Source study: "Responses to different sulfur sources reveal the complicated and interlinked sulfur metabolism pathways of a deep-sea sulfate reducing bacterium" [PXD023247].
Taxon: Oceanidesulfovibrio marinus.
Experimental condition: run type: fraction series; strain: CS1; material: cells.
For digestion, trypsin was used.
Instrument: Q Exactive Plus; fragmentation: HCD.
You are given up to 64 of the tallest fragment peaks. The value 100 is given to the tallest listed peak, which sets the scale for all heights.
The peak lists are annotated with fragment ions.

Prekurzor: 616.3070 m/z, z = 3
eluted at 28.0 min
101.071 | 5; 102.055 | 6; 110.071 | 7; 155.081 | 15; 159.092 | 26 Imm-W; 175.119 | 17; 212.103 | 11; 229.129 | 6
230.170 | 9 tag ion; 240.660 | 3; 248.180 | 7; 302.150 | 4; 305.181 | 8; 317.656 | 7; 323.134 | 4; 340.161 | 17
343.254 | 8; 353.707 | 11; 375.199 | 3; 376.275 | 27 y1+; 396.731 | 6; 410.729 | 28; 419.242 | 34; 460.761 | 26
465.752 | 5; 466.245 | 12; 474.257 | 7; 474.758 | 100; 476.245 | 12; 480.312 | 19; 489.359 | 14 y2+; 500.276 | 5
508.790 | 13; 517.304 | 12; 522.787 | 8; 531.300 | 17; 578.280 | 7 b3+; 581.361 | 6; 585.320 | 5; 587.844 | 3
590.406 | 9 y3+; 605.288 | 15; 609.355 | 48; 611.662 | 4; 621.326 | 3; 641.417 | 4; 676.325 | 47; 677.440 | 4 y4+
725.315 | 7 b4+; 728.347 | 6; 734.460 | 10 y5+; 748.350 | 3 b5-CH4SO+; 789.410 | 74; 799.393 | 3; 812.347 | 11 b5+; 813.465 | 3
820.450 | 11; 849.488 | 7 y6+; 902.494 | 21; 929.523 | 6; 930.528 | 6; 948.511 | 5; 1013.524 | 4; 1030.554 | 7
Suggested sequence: [+229.1629]-TSC[+57.0215]M[+15.9949]SWDGSTLK[+229.1629] (90%)
Mods: a TMT 6/10/11-plex tag on the N-terminus, carbamidomethylation on C3, oxidation on M4 and a TMT 6/10/11-plex tag on K12; Chemical formula: C72[13C]8H129N17[15N]2O26S2; Monoisotopic mass: 1845.9007 Da; Intensity explained: 15%; Cleavages seen: 9 of 11; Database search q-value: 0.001; Taxon: Oceanidesulfovibrio marinus; Termini: one end was not made by the enzyme